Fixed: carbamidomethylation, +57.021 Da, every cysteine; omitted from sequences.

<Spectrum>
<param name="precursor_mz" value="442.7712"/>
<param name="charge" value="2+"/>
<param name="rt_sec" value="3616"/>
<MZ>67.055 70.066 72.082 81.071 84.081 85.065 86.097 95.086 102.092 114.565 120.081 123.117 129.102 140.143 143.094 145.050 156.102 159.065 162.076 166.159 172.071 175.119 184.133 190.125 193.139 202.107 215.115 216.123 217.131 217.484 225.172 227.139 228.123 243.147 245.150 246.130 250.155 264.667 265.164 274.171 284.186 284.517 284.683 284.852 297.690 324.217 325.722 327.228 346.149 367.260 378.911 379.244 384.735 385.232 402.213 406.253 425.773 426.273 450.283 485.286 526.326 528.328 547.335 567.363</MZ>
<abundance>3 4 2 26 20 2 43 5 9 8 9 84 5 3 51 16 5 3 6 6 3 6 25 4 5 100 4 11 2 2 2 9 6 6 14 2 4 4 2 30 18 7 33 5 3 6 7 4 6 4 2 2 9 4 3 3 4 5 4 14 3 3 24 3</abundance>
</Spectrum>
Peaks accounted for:
y1 +R	175.119
y3 +FK	450.283
y4 +P	547.335
y4^2	274.171
immonium P	70.066
immonium K-NH3	84.081
immonium L/I	86.097
immonium F	120.081
Proposed peptides:
1) [Gln->pyro-Glu]-QLIPFKR | likely, 80%

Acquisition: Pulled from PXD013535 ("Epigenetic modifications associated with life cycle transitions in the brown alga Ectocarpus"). The sample comes from Ectocarpus siliculosus. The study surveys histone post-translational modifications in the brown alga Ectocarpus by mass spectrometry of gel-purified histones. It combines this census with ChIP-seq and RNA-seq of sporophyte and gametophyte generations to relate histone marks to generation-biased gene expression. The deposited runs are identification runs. Recorded for this sample: strain: Ec32; material: histones from isolated nuclei; extract: acid-extracted histones, SDS-PAGE gel band, protease digest. Cleaved with trypsin. Fragmentation: HCD; instrument: Q Exactive HF-X.